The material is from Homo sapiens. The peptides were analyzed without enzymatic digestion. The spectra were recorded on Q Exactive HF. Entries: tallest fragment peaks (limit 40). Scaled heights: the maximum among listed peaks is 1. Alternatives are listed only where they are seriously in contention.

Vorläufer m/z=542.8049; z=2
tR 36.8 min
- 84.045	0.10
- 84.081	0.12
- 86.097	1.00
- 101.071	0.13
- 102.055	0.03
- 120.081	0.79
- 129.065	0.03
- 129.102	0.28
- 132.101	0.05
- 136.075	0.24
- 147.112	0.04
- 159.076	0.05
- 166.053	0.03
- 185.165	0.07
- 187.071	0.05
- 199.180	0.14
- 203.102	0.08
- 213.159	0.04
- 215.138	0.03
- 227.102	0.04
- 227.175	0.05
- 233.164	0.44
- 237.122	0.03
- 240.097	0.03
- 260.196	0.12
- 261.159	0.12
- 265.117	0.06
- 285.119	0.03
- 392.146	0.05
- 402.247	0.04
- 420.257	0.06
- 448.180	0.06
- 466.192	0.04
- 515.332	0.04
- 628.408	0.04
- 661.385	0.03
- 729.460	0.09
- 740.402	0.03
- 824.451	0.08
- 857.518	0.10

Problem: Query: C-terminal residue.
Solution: L/I = leucine or isoleucine.

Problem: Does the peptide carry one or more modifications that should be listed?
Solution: Nope.

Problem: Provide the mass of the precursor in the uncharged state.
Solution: 1083.595 Da = 2 × (m/z − 1.00728).

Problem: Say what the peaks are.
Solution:
ion	m/z
imm L/I	86.097
imm F	120.081
a2	233.164
imm Y	136.075
imm K-NH3	84.081
y2	260.196
b2	261.159
y7	824.451
int(YT)	265.117
y1	132.101
int(YTNS)	466.192
y6	661.385
y4-NH3^2	215.138
int(YT-CO)	237.122

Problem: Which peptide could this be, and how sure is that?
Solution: FLYTNSVKL
Confidence in the match: 90%